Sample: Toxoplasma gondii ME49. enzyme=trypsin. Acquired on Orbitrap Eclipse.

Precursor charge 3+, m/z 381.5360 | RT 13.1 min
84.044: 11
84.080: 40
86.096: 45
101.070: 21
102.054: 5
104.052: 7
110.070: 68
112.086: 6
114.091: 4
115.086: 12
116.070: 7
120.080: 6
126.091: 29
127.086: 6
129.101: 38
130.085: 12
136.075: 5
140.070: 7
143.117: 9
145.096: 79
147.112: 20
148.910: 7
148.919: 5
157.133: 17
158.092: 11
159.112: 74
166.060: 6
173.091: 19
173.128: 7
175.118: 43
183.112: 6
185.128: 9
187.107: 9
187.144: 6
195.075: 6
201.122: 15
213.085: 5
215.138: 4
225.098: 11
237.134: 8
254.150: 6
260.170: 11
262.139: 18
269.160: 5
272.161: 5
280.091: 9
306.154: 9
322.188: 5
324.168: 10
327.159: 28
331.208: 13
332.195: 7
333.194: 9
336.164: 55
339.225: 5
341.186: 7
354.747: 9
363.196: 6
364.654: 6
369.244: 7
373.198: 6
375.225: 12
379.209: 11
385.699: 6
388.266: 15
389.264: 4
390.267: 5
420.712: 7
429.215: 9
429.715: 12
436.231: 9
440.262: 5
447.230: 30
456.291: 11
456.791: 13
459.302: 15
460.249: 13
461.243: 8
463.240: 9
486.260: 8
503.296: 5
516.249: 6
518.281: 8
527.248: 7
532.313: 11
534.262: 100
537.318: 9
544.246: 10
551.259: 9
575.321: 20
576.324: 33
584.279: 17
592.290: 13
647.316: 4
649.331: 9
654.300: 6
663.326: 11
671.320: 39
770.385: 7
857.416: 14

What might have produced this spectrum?
TAISVHSGGSAR
How sure: 0.99

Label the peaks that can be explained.
175.118,y(1)
447.230,y(5)
534.262,y(6)
671.320,y(7)
336.164,y(7)(2+)
770.385,y(8)
385.699,y(8)(2+)
857.416,y(9)
429.215,y(9)(2+)
173.091,b(2)
158.092,y(1)-17
516.249,y(6)-18
654.300,y(7)-17
327.159,y(7)-18(2+)
145.096,a(2)
254.150,int AIS-18
272.161,int AIS
306.154,int SVH-18
324.168,int SVH
86.096,imm. L/I
110.070,imm. H
112.086,imm. R-17

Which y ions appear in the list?
y1, y5, y6, y7, y8 and y9.

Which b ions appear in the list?
b2.